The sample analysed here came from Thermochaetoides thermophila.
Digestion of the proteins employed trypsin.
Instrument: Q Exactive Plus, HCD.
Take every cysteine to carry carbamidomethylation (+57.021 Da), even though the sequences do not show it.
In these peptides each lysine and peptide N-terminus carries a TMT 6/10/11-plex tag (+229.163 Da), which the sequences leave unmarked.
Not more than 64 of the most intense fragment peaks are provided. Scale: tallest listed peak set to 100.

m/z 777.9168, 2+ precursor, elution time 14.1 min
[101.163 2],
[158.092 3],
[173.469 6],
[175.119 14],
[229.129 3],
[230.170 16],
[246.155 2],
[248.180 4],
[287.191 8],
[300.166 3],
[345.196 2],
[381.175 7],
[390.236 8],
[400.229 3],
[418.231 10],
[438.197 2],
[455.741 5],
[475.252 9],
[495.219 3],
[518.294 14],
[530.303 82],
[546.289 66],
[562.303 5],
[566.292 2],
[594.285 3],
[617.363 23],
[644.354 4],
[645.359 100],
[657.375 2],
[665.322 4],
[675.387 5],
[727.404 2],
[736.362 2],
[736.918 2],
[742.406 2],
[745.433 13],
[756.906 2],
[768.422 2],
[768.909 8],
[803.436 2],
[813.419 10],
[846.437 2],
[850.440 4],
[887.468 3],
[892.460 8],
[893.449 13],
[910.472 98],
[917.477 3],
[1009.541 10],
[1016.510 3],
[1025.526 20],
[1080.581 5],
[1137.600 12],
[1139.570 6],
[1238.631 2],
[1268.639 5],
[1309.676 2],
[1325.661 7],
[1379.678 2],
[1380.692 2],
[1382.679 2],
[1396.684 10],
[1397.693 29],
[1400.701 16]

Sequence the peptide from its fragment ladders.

Neutral mass 1553.819 Da (precursor m/z 777.9168, 2+).

Starting from water plus a proton (19.018), the y series reads from the C-terminus:
y1 175.119: +156.101 = R
y2 246.155: +71.036 = A
y? 530.303: +284.148 = a gap consistent with Q + R
y? 813.419: +283.116 = a gap consistent with P + W
y? 910.472: +97.053 = P
y? 1009.541: +99.069 = V
y? 1080.581: +71.040 = A
y? 1137.600: +57.019 = G
y? 1268.639: +131.039 = M
Gap from the last y ion to MH+: 286.19 = G with the terminal +229.16

b ions read from the N-terminal end; the starting point is a proton (1.007):
b1 287.191: +286.184 = G with the terminal +229.16
b2 418.231: +131.040 = M
b3 475.252: +57.021 = G
b4 546.289: +71.037 = A
b5 645.359: +99.070 = V
b6 742.406: +97.047 = P
b? 1025.526: +283.120 = a gap consistent with P + W
b? 1139.570: +114.044 = a gap consistent with N, or G + G
b? 1238.631: +99.061 = V
b? 1309.676: +71.045 = A
The gap from the last b ion to the whole peptide (MH+, less water) is 227.14, which corresponds to a gap consistent with A + R, or L/I + N, or Q + V

So far the sequence reads GMGAVP[283.120 Da][114.044 Da]VAAR, with masses in place of the unread parts.

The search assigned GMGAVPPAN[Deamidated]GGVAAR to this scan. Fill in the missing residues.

- PAN[Deamidated]: calculated 283.117, observed 283.120
- GG: calculated 114.043, observed 114.044
Peptide mass: 1553.819 Da (calculated).

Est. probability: 99%
Peak annotations:
- 175.119: y1 +R
- 246.155: y2 +A
- 530.303: y6
- 813.419: y9 +PAN[Deamidated]
- 910.472: y10 +P
- 455.741: y10++
- 1009.541: y11 +V
- 1080.581: y12 +A
- 1137.600: y13 +G
- 1268.639: y14 +M
- 287.191: b1 +G
- 418.231: b2 +M
- 475.252: b3 +G
- 546.289: b4 +A
- 645.359: b5 +V
- 742.406: b6 +P
- 1025.526: b9 +PAN[Deamidated]
- 1139.570: b11 +GG
- 1238.631: b12 +V
- 1309.676: b13 +A
- 158.092: y1-NH3
- 229.129: y2-NH3
- 300.166: y3-NH3
- 893.449: y10-NH3
- 390.236: a2
- 518.294: a4
- 617.363: a5
- 768.909: precursor-H2O++
- 381.175: internal PPAN[Deamidated]
- 438.197: internal PPAN[Deamidated]G
- 495.219: internal PPAN[Deamidated]GG
- 230.170: tag ion